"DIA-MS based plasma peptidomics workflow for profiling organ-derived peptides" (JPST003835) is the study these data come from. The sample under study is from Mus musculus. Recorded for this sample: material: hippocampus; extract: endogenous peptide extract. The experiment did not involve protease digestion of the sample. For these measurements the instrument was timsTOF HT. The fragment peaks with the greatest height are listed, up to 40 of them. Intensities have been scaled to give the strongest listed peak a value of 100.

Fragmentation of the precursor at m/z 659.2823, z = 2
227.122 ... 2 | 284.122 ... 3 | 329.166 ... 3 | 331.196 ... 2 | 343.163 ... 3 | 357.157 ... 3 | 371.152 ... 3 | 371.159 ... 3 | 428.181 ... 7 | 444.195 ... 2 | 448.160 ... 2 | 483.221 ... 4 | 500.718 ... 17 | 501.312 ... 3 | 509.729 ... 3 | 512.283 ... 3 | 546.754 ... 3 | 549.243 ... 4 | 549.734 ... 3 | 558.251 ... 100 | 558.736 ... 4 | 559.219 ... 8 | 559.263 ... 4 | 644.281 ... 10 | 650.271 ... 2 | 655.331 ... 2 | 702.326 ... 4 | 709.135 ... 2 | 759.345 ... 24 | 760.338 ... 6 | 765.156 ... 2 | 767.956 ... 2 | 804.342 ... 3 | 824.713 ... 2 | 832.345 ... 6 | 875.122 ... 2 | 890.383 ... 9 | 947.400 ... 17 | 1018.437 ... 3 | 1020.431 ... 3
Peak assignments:
* 702.326 = y6+
* 759.345 = y7+
* 890.383 = y8+
* 947.400 = y9+
* 1018.437 = y10+
* 509.729 = y10++
* 558.251 = y11++
* 371.159 = b4+
* 428.181 = b5+
* 559.219 = b6+
* 500.718 = y10-H2O++
* 549.243 = y11-H2O++
* 549.734 = y11-NH3++
* 343.163 = a4+
* 650.271 = precursor-H2O++
* 357.157 = int PAGM
Possible peptides:
1. SDPAGMGGTYQHP [99%]
Modified residues: none
Elemental formula: C55H80N16O20S
Mass error: +3.4 ppm
Neutral mass: 1316.550 Da
Residues the ladder does not order: S1-D2, G8-P13